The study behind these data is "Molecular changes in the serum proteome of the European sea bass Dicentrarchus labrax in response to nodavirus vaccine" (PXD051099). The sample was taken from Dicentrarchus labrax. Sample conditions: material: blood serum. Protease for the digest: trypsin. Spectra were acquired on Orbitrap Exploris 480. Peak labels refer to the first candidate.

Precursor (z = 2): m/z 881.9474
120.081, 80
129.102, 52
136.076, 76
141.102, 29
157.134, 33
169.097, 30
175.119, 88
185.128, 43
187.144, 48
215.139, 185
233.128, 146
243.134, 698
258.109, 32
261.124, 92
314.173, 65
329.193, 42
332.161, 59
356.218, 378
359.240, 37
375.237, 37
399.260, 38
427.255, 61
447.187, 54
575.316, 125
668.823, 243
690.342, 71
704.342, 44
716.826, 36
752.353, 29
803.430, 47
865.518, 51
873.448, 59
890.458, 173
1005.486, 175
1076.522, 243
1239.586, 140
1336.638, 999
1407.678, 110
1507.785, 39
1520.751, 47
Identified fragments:
mz,ion
136.08,imm Y
141.10,int AP-CO
157.13,int LA-CO
169.10,int AP
175.12,y1
185.13,int LA
215.14,a2
233.13,int PY-CO
243.13,b2
261.12,int PY
314.17,int ELA
332.16,int APY
356.22,b3
359.24,y3
399.26,a4
427.26,b4
447.19,int PYAD
575.32,y5
668.82,y12^2
690.34,y6
704.34,y13^2
803.43,y7
890.46,y8
1005.49,y9
1076.52,y10
1239.59,y11
1336.64,y12
1407.68,y13
1520.75,y14
Matches:
#1 LELAPYADSLDSEALR (confidence 99%)
Modifications: none | Formula: C77H123N19O28 | Error: +1.0 ppm | Explained intensity: 90% | Cleavages seen: 12 of 15 | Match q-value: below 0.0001 | Source protein: Apolipoprotein A-IV (LOC127366627, A0A8C4DA12) | Location: 142-157 | Organism: Dicentrarchus labrax | Neutral mass: 1761.880 Da | Residues the ladder does not order: L1-E2, S12-E13, A14-L15